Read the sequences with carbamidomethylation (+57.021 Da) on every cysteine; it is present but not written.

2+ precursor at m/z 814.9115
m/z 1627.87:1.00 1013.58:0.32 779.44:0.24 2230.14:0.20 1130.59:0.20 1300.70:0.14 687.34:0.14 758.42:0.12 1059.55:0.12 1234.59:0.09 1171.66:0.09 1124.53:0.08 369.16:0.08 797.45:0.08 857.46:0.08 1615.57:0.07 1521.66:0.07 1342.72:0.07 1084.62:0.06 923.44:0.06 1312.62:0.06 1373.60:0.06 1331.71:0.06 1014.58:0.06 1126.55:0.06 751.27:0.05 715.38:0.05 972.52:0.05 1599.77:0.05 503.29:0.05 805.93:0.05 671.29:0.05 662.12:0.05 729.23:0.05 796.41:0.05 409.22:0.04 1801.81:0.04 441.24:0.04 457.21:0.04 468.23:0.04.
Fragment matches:
| m/z | ion |
|---|---|
| 503.29 | y4 |
| 687.34 | y6 |
| 758.42 | y7 |
| 857.46 | y8 |
| 972.52 | y9 |
| 1059.55 | y10 |
| 1130.59 | y11 |
| 1373.60 | y13 |
| 779.44 | y15^2+ |
| 1013.58 | b11 |
| 1126.55 | b12 |
| 805.93 | parent-H2O^2+ |
| 1014.58 | b11 isotope |
Plausible peptides:
1. AAINEASDVAALDNVR (99%)
Error: -5.0 ppm
Bonds covered: 10 of 15
Taxon: Klebsiella pneumoniae
Neutral mass: 1627.808 Da
Order taken from the database: A2-I3, N4-E5, D13-R16

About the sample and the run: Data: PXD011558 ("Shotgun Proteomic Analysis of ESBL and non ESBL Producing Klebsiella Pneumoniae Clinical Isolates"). The sample under study is from Klebsiella pneumoniae subsp. pneumoniae KP5-1. The sample was digested using trypsin. MS/MS acquired on TripleTOF 5600. Expect fragment mass errors of up to 0.5 m/z.